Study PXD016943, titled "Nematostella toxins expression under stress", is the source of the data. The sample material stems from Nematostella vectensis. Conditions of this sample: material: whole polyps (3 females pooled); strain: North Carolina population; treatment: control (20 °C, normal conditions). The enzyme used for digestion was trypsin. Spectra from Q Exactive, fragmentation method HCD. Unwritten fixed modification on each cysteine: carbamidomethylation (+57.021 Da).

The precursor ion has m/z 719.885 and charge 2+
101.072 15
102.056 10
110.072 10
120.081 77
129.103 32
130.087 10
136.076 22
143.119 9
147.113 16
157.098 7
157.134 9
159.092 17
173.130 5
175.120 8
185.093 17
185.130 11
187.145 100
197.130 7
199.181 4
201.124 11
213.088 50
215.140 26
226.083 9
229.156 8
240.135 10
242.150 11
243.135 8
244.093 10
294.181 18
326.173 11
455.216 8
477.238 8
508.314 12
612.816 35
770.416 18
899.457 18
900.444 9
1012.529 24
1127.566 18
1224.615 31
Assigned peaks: {"y1 +K": 147.113, "y2 +F": 294.181, "y4 +TL": 508.314, "y6 +FD": 770.416, "y7 +E": 899.457, "y8 +L": 1012.529, "y9 +D": 1127.566, "y10 +P": 1224.615, "y10++": 612.816, "b2 +TL": 215.140, "y1-H2O": 129.103, "y1-NH3": 130.087, "b2-H2O": 197.130, "a2": 187.145, "int PD-CO": 185.093, "int PD": 213.088, "int LE": 243.135, "int LPD": 326.173, "int PDLE": 455.216, "int FDTL": 477.238, "immonium E": 102.056, "immonium F": 120.081}
Candidate: TLPDLEFDTLFK
P(correct): 99%
Intensity explained: 75%
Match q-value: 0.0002
Order taken from the database: T1-L2, F7-D8, T9-L10